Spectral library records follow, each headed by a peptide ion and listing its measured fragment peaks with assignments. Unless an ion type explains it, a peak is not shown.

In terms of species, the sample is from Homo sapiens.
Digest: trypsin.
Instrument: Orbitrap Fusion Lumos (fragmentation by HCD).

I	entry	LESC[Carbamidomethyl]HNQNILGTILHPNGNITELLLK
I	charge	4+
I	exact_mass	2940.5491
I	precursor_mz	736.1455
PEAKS
215.139 | 0.43 = a2
227.176 | 0.06 = int IL
243.134 | 0.29 = b2
254.150 | 0.11 = int LGT-18
260.197 | 0.18 = y2
272.160 | 0.07 = int LGT
373.281 | 0.07 = y3
385.245 | 0.07 = int ILGT
435.183 | 0.11 = b7^2
483.199 | 0.06 = b8-18^2
483.692 | 0.20 = b8-17^2
486.365 | 0.07 = y4
492.204 | 0.36 = b8^2
548.746 | 0.18 = b9^2
606.354 | 0.10 = y11^2
665.877 | 0.06 = y12-18^2
674.883 | 0.14 = y12^2
716.455 | 0.09 = y6
838.487 | 0.07 = y15^2
857.998 | 0.06 = y16-18^2
867.001 | 0.68 = y16^2
869.356 | 0.12 = b7
900.485 | 0.11 = y24^3
915.037 | 0.06 = y17-17^2
923.543 | 0.63 = y17^2
966.374 | 0.11 = b8-17
980.085 | 0.06 = y18^2
980.586 | 0.10 = y18^2+i
983.399 | 0.58 = b8
1096.484 | 0.23 = b9
1114.639 | 0.08 = y10
1211.697 | 1.00 = y11
1348.755 | 0.16 = y12
$$$$
Certainty: 0.99

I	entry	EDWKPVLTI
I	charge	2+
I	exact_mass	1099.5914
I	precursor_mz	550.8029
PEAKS
132.102 | 0.57 = y1
159.092 | 0.36 = Imm-W
169.134 | 0.16 = int PV-28
197.129 | 0.20 = int PV
215.139 | 0.35 = y2-18
217.082 | 0.08 = a2
227.066 | 0.08 = b2-18
233.150 | 1.00 = y2
245.077 | 0.11 = b2
310.213 | 0.26 = int PVL
315.182 | 0.10 = int WK
328.223 | 0.12 = y3-18
411.261 | 0.15 = int PVLT
413.146 | 0.07 = b3-18
431.157 | 0.07 = b3
438.308 | 0.24 = int KPVL
476.251 | 0.08 = b8-18^2
524.344 | 0.07 = y5-18
541.241 | 0.07 = b4-18
542.356 | 0.11 = y5
670.451 | 0.10 = y6
737.364 | 0.36 = b6-18
755.374 | 0.17 = b6
840.465 | 0.08 = a7
850.448 | 0.38 = b7-18
868.458 | 0.29 = b7
951.495 | 0.13 = b8-18
969.506 | 0.11 = b8
$$$$
Certainty: 0.99

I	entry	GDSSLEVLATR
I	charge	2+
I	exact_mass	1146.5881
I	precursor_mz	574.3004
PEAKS
147.076 | 0.07 = int SS-28
157.060 | 0.06 = int SS-18
173.056 | 0.08 = b2
173.128 | 0.07 = int SL-28
175.071 | 0.07 = int SS
175.119 | 0.16 = y1
201.123 | 0.08 = int SL
232.092 | 0.08 = a3
243.134 | 0.08 = int LE
276.167 | 0.17 = y2
329.109 | 0.19 = b4-18
347.204 | 0.26 = y3
401.245 | 0.06 = y7^2
442.196 | 0.09 = b5-18
460.288 | 0.40 = y4
559.356 | 0.50 = y5
565.301 | 0.06 = precursor-18^2
688.398 | 1.00 = y6
801.481 | 0.46 = y7
888.515 | 0.23 = y8
975.548 | 0.10 = y9
$$$$
Certainty: 0.99